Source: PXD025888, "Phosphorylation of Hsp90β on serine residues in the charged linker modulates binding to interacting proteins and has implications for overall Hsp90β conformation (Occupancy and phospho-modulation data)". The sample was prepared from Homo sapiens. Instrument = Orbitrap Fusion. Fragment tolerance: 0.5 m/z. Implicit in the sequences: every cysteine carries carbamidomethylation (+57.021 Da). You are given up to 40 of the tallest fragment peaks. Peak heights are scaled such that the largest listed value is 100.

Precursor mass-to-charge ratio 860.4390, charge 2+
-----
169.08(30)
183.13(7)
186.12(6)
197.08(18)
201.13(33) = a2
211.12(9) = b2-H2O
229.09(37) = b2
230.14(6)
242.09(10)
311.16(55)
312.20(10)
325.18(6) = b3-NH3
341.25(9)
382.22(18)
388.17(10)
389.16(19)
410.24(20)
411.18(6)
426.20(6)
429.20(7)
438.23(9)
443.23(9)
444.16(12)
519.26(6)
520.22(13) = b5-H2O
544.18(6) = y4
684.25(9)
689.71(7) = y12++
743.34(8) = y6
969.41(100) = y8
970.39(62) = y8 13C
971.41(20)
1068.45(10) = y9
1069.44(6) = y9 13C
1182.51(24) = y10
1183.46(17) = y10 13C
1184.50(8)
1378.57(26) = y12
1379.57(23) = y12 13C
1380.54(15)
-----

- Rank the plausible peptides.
  EVIPVNVPEAQEEMK(+8) (high)

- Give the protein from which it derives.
  Bifunctional glutamate/proline--tRNA ligase (EPRS1, P07814), residues 514 to 528.